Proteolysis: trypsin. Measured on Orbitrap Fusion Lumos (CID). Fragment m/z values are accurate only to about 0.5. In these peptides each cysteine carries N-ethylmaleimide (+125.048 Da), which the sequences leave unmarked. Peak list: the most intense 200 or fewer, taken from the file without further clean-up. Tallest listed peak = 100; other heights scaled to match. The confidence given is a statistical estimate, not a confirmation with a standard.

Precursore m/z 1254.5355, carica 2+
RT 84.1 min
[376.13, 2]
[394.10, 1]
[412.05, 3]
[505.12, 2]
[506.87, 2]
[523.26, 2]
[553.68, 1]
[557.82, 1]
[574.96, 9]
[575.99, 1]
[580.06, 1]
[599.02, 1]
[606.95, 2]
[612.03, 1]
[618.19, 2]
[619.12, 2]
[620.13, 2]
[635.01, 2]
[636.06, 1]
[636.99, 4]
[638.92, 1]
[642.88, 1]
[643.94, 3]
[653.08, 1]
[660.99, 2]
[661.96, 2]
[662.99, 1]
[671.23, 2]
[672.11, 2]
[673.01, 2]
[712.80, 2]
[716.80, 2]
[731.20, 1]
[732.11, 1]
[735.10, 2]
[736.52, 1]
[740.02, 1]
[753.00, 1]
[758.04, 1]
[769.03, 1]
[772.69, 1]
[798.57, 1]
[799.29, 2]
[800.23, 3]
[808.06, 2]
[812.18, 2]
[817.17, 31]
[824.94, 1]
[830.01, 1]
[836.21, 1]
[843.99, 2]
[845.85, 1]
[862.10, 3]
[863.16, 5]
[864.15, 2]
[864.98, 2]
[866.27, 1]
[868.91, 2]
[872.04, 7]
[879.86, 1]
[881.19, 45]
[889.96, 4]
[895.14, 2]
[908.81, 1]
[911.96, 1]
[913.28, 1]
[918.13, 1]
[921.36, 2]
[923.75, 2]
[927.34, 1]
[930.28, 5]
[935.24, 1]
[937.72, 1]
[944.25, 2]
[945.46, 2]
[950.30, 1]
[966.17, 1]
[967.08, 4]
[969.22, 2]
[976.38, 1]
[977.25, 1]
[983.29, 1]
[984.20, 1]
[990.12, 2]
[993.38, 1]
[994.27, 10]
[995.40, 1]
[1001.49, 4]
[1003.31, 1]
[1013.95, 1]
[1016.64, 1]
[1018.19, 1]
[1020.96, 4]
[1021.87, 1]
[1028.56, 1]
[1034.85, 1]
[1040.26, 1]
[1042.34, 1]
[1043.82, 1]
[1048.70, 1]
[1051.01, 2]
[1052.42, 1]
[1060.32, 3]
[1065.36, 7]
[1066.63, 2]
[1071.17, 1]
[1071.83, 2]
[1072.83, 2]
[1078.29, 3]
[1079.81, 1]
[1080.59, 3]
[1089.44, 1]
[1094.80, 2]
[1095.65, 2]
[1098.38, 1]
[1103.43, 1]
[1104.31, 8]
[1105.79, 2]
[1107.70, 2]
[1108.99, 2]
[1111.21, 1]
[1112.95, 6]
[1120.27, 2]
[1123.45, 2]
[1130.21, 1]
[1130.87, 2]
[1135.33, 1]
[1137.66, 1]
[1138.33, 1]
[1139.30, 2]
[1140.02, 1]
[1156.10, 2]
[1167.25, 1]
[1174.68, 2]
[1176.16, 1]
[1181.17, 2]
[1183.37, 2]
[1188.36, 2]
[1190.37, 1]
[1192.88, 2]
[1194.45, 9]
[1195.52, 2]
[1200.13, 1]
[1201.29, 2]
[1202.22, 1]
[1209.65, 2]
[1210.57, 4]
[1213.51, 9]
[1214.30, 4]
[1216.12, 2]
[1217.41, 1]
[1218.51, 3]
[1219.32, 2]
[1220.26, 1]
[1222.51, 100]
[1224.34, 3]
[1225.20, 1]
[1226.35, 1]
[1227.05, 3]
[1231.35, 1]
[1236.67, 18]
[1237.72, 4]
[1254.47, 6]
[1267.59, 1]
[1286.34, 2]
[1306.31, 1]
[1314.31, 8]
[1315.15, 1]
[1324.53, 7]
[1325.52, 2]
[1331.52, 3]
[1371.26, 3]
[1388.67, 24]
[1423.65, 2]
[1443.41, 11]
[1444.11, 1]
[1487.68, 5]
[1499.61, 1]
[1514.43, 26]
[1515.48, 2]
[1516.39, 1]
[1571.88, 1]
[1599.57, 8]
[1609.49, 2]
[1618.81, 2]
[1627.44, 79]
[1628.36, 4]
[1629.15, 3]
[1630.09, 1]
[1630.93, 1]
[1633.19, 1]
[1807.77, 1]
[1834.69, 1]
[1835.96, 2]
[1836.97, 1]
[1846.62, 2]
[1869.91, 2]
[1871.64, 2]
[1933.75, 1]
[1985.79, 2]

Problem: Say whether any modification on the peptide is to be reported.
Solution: The answer is yes: cyclisation to pyroglutamate on the N-terminus and oxidation on M16.

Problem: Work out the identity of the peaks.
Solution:
b4 412.05
y4 523.26
b5 574.96
b5 M+1 575.99
y5-H2O 619.12
a7 862.10
b7-H2O 872.04
y7 881.19
y15^2 923.75
y8 994.27
y8 M+1 995.40
y9 1065.36
y18^2 1112.95
y10 1194.45
y10 M+1 1195.52
a11 1286.34
b11 1314.31
b11 M+1 1315.15
y11 1331.52
y12 1388.67
b12 1443.41
y13 1487.68
b13 1514.43
b13 M+1 1515.48
a14 1599.57
b14 1627.44
b14 M+1 1628.36
b16 1871.64

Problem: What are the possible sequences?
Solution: (pyro)-QGDQYSCMVGHEALPM(ox)NFTQK
Chance of being right: 0.98

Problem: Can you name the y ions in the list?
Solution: y4, y7, y8, y9, y10, y11, y12, y13, y15 and y18.

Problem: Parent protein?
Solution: Ig alpha chain C region (P01878), residues 298 to 318 (shared; other genes: 5).

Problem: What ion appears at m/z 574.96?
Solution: m/z 574.96 corresponds to b5, i.e. the first 5 residues (QGDQY), charge 1+.